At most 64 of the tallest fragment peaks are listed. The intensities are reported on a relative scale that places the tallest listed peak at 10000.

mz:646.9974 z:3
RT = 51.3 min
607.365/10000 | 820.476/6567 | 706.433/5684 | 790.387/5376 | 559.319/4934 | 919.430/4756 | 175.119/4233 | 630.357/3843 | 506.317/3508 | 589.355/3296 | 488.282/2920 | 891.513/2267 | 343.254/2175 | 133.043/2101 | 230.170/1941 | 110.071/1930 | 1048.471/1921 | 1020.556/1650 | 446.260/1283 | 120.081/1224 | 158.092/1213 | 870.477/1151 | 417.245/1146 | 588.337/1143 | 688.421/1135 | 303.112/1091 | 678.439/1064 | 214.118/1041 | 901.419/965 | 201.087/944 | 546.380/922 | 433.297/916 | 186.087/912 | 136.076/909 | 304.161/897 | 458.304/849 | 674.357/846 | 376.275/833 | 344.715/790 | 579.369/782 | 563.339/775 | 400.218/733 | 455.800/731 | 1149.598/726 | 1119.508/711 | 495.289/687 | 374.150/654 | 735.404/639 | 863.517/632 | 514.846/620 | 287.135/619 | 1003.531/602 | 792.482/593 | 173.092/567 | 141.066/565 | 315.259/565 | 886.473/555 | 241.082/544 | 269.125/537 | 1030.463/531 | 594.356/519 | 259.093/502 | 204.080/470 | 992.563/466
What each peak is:
ion	m/z
y1+ +R	175.12
y2+ +E	304.16
y3+ +L	417.25
y4+ +A	488.28
y5+ +A	559.32
y6+ +A	630.36
y7+ +C[Carbamidomethyl]	790.39
y8+ +E	919.43
y9+ +E	1048.47
y10+ +A	1119.51
b1+ +[TMT6plex]-L	343.25
b2+ +Y	506.32
b3+ +T	607.37
b4+ +V	706.43
b5+ +N	820.48
b6+ +A	891.51
b7+ +E	1020.56
b8+ +E	1149.60
y1-NH3+	158.09
y2-NH3+	287.14
y3-NH3+	400.22
y8-H2O+	901.42
y9-H2O+	1030.46
b3-H2O+	589.36
b4-H2O+	688.42
b7-NH3+	1003.53
a1+	315.26
a3+	579.37
a4+	678.44
a5+	792.48
a6+	863.52
a7+	992.56
AE-CO internal	173.09
NA internal	186.09
AE internal	201.09
VN internal	214.12
EE-H2O internal	241.08
EE internal	259.09
C[Carbamidomethyl]AA internal	303.11
C[Carbamidomethyl]AAA internal	374.15
imm(C(cam))	133.04
imm(Y)	136.08
intact tag	230.17
Best candidate: [TMT6plex]-LYTVNAEEC[Carbamidomethyl]AAALER - 99%
PTMs: a TMT 6/10/11-plex tag on the N-terminus and carbamidomethylation on C9 | Elemental formula: C80[13C]4H136N21[15N]O28S | Intensity explained: 83% | From protein: Enoyl-CoA delta isomerase 3, peroxisomal (Eci3, Q78JN3) | Species: Mus musculus | Residues the ladder does not order: none

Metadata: The sample under study is from Mus musculus. Recorded for this sample: strain: C57BL/6N; sex: male and female mixed in TMT set. Proteins were subjected to digestion with trypsin. Spectra were recorded on Orbitrap Exploris 240 using HCD fragmentation.